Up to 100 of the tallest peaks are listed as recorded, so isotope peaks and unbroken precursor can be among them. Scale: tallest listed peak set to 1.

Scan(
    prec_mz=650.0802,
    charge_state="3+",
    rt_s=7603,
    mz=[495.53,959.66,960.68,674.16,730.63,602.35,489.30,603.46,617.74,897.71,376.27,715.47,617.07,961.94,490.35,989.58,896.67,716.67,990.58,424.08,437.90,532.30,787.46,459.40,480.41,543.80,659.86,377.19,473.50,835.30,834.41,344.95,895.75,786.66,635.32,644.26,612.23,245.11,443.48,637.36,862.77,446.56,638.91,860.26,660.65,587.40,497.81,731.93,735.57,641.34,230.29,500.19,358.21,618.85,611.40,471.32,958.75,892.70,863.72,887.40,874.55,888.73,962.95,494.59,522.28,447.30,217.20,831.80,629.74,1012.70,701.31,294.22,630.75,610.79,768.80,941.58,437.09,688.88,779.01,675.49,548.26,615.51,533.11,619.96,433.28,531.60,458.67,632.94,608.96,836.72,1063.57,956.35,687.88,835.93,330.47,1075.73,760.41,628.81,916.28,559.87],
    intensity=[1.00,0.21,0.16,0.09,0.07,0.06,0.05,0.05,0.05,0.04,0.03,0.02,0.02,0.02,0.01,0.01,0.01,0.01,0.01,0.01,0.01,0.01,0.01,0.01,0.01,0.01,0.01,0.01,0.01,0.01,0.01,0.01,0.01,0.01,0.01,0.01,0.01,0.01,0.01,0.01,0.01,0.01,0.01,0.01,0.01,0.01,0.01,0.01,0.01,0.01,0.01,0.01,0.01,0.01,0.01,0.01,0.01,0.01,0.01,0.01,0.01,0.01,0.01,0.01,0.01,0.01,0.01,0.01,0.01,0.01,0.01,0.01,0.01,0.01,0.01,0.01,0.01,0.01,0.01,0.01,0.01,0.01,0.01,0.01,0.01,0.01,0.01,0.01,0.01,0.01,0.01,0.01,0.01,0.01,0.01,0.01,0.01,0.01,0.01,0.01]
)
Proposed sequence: (+229.16)-K(+229.16)TWDPFIIIK(+229.16)
Confidence in the match: 0.99
Monoisotopic mass: 1947.2166 Da; Error: +1.1 ppm; Explained intensity: 77%; Backbone bonds with an ion: 5 of 9; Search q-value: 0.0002; Source protein: KRR1 small subunit processome component (PAPYR_3684, A0ABQ8UPA3); Protein positions: 105-114; Species: Paratrimastix pyriformis; Neutral mass: 1947.219 Da; Order taken from the database: K1-D4, P5-F6
Marked peaks:
- y1, 376.27
- y2, 489.30
- y3, 602.35
- y4, 715.47
- y6, 959.66
- b4++, 495.53
- b6++, 617.74
- b7++, 674.16
- b8++, 730.63
- y1 13C, 377.19
- y2 13C, 490.35
- y4 13C, 716.67
- y6 13C, 960.68

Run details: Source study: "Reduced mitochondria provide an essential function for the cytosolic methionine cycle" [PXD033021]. Species: Paratrimastix pyriformis. Differential centrifugation fractions (9 pellets plus cytosol); SP3 trypsin digestion; TMT10plex labelling; pooled and high-pH reversed-phase fractionated into 8 fractions; nanoLC on 50 cm EASY-Spray column, Orbitrap Fusion SPS-MS3. The sample: material: cells; tmt channels: differential centrifugation subcellular fractions (LOPIT). The proteins underwent trypsin digestion. The instrument was Orbitrap Fusion, and the fragmentation method was CID. Low-resolution MS/MS; allow 0.5 m/z on fragment masses.